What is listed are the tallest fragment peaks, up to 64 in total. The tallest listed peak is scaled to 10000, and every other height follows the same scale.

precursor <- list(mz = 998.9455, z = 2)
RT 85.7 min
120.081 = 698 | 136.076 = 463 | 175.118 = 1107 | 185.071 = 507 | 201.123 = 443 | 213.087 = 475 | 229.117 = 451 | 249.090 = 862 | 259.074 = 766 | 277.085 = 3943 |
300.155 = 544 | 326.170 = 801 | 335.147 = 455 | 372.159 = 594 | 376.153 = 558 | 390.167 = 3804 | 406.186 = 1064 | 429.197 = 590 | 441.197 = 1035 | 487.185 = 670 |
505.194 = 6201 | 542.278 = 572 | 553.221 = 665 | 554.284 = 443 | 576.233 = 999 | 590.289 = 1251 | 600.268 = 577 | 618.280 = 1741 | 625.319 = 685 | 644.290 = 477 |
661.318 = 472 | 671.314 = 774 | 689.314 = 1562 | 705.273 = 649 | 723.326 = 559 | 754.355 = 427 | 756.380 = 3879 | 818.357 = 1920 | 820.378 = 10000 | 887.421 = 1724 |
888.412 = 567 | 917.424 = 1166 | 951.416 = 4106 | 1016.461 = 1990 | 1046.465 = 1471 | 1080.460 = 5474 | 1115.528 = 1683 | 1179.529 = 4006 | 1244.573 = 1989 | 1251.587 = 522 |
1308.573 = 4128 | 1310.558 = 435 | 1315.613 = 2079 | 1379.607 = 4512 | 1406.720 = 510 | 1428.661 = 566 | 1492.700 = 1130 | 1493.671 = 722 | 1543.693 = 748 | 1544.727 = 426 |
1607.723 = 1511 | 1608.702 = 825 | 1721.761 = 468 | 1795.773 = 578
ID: M(+15.99)ELDLAEVEMPGLM(+15.99)AC(+57.02)R
How sure: firm, 99%
Mods: oxidation on M1, oxidation on M14 and carbamidomethylation on C16; Molecular formula: C81H137N21O29S4; Mass error: -0.5 ppm; Intensity explained: 86%; Bonds covered: 14 of 16; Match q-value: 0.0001; Species: Marchantia polymorpha; Precursor neutral mass: 1995.876 Da; Order not fixed by the main ion series: M1-E2, G12-L13
Fragment ions: 175.118 y1 | 335.147 y2 | 406.186 y3 | 553.221 y4 | 723.326 y6 | 820.378 y7 | 951.416 y8 | 1080.460 y9 | 1179.529 y10 | 1308.573 y11 | 1379.607 y12 | 1492.700 y13 | 1607.723 y14 | 277.085 b2 | 390.167 b3 | 505.194 b4 | 618.280 b5 | 689.314 b6 | 818.357 b7 | 917.424 b8 | 1046.465 b9 | 756.380 y7-CH4SO | 887.421 y8-CH4SO | 1016.461 y9-CH4SO | 1115.528 y10-CH4SO | 1244.573 y11-CH4SO | 1315.613 y12-CH4SO | 213.087 b2-CH4SO | 259.074 b2-H2O | 326.170 b3-CH4SO | 372.159 b3-H2O | 441.197 b4-CH4SO | 487.185 b4-H2O | 554.284 b5-CH4SO | 600.268 b5-H2O | 625.319 b6-CH4SO | 754.355 b7-CH4SO | 249.090 a2 | 661.318 a6 | 201.123 internal LD-CO | 229.117 internal LD | 300.155 internal DLA | 429.197 internal DLAE

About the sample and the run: Taxon: Marchantia polymorpha. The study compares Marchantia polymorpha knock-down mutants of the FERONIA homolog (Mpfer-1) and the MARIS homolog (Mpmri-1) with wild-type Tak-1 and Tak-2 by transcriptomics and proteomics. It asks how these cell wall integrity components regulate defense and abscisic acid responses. Conditions of this sample: run type: fraction series; material: thallus with rhizoids; pooled conditions: Tak-1, Tak-2, Mpfer-1, Mpmri-1; extract: strong cation exchange fractionation; fraction: SCX fraction 5. The enzyme used for digestion was trypsin. These are HCD spectra acquired on Q Exactive Plus.